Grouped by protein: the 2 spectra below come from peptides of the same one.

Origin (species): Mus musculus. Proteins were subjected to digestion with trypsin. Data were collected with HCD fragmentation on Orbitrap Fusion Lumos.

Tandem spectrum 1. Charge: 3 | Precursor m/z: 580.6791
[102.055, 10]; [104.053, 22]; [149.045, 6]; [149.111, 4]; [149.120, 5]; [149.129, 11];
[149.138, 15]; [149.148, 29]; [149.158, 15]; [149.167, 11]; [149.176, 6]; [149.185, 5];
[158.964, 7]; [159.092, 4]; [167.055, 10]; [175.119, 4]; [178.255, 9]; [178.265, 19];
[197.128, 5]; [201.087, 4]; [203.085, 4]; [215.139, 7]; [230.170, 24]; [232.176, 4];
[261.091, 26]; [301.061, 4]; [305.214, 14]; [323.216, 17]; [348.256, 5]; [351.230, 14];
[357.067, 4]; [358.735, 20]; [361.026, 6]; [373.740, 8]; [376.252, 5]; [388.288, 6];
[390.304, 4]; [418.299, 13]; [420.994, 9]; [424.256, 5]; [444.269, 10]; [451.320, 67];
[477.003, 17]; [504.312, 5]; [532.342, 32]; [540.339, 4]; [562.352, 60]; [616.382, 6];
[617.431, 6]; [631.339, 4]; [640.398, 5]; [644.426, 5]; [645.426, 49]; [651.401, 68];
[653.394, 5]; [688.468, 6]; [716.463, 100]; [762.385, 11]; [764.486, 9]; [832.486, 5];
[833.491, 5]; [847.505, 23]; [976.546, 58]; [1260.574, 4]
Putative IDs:
#1 (+304.21)-INLAMEIAEK(+304.21)	near certain, 99%
Fragment assignments:
[102.055, 10] [immonium E]; [104.053, 22] [immonium M]; [149.045, 6] [?]; [149.111, 4] [?]; [149.120, 5] [?]; [149.129, 11] [?];
[149.138, 15] [?]; [149.148, 29] [?]; [149.158, 15] [?]; [149.167, 11] [?]; [149.176, 6] [?]; [149.185, 5] [?];
[158.964, 7] [?]; [159.092, 4] [?]; [167.055, 10] [?]; [175.119, 4] [?]; [178.255, 9] [?]; [178.265, 19] [?];
[197.128, 5] [?]; [201.087, 4] [internal AE]; [203.085, 4] [internal AM]; [215.139, 7] [?]; [230.170, 24] [?]; [232.176, 4] [?];
[261.091, 26] [internal ME]; [301.061, 4] [?]; [305.214, 14] [intact tag]; [323.216, 17] [?]; [348.256, 5] [?]; [351.230, 14] [?];
[357.067, 4] [?]; [358.735, 20] [?]; [361.026, 6] [?]; [373.740, 8] [y4-H2O^2]; [376.252, 5] [?]; [388.288, 6] [?];
[390.304, 4] [a1]; [418.299, 13] [b1]; [420.994, 9] [?]; [424.256, 5] [?]; [444.269, 10] [?]; [451.320, 67] [y1];
[477.003, 17] [?]; [504.312, 5] [?]; [532.342, 32] [b2]; [540.339, 4] [?]; [562.352, 60] [y2-H2O]; [616.382, 6] [?];
[617.431, 6] [a3]; [631.339, 4] [?]; [640.398, 5] [?]; [644.426, 5] [?]; [645.426, 49] [b3]; [651.401, 68] [y3];
[653.394, 5] [?]; [688.468, 6] [a4]; [716.463, 100] [b4]; [762.385, 11] [?]; [764.486, 9] [y4]; [832.486, 5] [?];
[833.491, 5] [?]; [847.505, 23] [b5]; [976.546, 58] [b6]; [1260.574, 4] [?]

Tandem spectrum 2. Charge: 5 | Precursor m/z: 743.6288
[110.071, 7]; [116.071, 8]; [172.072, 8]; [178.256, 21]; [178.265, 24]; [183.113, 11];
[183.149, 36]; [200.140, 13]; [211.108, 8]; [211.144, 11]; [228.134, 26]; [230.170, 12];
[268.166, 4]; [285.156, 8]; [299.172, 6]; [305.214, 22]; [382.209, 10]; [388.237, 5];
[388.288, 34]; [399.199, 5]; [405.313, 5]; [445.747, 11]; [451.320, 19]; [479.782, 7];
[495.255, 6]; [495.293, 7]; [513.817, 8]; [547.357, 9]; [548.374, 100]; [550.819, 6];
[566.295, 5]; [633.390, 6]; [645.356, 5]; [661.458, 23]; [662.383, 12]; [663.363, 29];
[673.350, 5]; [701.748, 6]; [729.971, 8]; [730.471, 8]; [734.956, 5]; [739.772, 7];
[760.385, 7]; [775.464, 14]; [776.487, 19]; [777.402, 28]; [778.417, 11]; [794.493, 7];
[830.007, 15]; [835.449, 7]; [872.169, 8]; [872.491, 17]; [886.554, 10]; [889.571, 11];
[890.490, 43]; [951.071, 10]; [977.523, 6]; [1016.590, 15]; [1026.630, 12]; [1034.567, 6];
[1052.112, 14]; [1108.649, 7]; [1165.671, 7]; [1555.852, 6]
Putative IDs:
#1 LNK(+304.21)DDPIGNINLAMEIAEK(+304.21)HLDIPK(+304.21)	near certain, 99%
Fragment assignments:
[110.071, 7] [immonium H]; [116.071, 8] [?]; [172.072, 8] [internal GN]; [178.256, 21] [?]; [178.265, 24] [?]; [183.113, 11] [?];
[183.149, 36] [internal PI-CO]; [200.140, 13] [a2]; [211.108, 8] [b2-NH3]; [211.144, 11] [internal PI]; [228.134, 26] [b2]; [230.170, 12] [?];
[268.166, 4] [internal PIG]; [285.156, 8] [internal IGN]; [299.172, 6] [internal NLA]; [305.214, 22] [intact tag]; [382.209, 10] [internal PIGN]; [388.237, 5] [b4^2];
[388.288, 34] [?]; [399.199, 5] [internal GNIN]; [405.313, 5] [?]; [445.747, 11] [b5^2]; [451.320, 19] [y1]; [479.782, 7] [?];
[495.255, 6] [?]; [495.293, 7] [internal PIGNI]; [513.817, 8] [y6^2]; [547.357, 9] [internal NK(+304.21)]; [548.374, 100] [y2]; [550.819, 6] [b7^2];
[566.295, 5] [?]; [633.390, 6] [internal AEK(+304.21)]; [645.356, 5] [?]; [661.458, 23] [y3]; [662.383, 12] [internal NK(+304.21)D]; [663.363, 29] [internal K(+304.21)DD];
[673.350, 5] [?]; [701.748, 6] [y13^3]; [729.971, 8] [y7^2]; [730.471, 8] [y7^2+i]; [734.956, 5] [?]; [739.772, 7] [?];
[760.385, 7] [?]; [775.464, 14] [b4]; [776.487, 19] [y4]; [777.402, 28] [internal NK(+304.21)DD]; [778.417, 11] [?]; [794.493, 7] [y8^2];
[830.007, 15] [y9^2]; [835.449, 7] [?]; [872.169, 8] [y18^3]; [872.491, 17] [b5-H2O]; [886.554, 10] [y10^2]; [889.571, 11] [y5];
[890.490, 43] [b5]; [951.071, 10] [y11^2]; [977.523, 6] [?]; [1016.590, 15] [y12^2]; [1026.630, 12] [y6]; [1034.567, 6] [?];
[1052.112, 14] [y13^2]; [1108.649, 7] [y14^2]; [1165.671, 7] [y15^2]; [1555.852, 6] [?]

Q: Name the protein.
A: Alpha-actinin-2 (Actn2, Q9JI91).

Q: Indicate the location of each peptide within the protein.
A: LNKDDPIGNINLAMEIAEKHLDIPK (203-227), INLAMEIAEK (212-221).

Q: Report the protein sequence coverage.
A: Residue count: 25 covered of 894 total (3%).